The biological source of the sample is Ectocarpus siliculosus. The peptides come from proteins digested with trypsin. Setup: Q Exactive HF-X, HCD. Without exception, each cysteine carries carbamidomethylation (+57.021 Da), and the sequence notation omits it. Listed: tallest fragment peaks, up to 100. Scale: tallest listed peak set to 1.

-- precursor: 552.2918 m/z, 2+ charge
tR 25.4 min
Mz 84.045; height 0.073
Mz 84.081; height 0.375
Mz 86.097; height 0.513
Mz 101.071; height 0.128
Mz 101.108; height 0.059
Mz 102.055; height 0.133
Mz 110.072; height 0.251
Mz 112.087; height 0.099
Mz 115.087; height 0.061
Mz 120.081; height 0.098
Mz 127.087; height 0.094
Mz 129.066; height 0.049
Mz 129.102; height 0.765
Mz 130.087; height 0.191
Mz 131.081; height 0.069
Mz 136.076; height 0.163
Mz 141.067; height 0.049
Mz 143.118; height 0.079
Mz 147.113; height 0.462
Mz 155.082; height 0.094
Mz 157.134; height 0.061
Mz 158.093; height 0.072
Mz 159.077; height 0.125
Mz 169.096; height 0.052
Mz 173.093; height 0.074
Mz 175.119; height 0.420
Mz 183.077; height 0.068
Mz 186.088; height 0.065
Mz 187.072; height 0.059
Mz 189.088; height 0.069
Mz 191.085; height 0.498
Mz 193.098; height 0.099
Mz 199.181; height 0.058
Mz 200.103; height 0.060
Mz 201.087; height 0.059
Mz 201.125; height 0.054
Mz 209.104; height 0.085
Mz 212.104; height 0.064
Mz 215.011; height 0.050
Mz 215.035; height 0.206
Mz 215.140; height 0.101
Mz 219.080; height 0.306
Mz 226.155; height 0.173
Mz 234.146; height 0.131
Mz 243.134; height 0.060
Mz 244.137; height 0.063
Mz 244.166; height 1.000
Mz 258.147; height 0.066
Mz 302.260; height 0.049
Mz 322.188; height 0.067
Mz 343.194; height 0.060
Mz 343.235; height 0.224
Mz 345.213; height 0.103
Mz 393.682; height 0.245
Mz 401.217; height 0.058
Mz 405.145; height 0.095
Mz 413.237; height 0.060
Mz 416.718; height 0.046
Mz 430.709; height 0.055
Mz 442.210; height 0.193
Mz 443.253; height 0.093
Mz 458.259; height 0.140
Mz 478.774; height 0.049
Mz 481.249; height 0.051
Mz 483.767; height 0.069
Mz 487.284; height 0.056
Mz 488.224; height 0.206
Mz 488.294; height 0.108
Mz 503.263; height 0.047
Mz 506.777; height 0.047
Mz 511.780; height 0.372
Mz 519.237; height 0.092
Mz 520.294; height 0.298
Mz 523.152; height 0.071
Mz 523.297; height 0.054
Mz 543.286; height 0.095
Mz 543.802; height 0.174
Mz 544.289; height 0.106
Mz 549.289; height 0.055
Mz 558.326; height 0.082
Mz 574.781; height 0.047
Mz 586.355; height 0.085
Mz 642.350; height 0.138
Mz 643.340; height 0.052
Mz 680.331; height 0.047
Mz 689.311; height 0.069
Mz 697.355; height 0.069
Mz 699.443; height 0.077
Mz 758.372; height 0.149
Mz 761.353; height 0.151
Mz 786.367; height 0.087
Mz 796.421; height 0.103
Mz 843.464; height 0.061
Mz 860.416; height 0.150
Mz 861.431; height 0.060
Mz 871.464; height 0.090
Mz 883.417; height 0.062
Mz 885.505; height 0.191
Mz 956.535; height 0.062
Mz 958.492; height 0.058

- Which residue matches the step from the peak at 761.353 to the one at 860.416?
  The interval measures 99.063 and matches valine (V), residue mass 99.068.

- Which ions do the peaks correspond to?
  147.113 (y1), 244.166 (y2), 343.235 (y3), 458.259 (y4), 586.355 (y5), 699.443 (y6), 885.505 (y8), 443.253 (y8²⁺), 956.535 (y9), 478.774 (y9²⁺), 219.080 (b2), 405.145 (b4), 761.353 (b7), 860.416 (b8), 430.709 (b8²⁺), 129.102 (y1-H2O), 130.087 (y1-NH3), 226.155 (y2-H2O), 155.082 (b2-CH4SO), 212.104 (b3-CH4SO), 697.355 (b7-CH4SO), 796.421 (b8-CH4SO), 191.085 (a2), 520.294 (precursor-CH4SO²⁺), 543.286 (precursor-H2O²⁺), 84.045 (E-H2O immonium), 84.081 (K-NH3 immonium), 86.097 (L/I immonium), 101.108 (K immonium), 102.055 (E immonium)

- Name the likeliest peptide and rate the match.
  M[Oxidation]AGELKDVPK, probability 99%

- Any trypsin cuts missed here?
  The number of missed sites is 1: after K6.

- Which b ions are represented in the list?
  b2, b4, b7 and b8.

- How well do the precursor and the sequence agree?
  The m/z calculates to 552.2919, so the error is -0.2 ppm.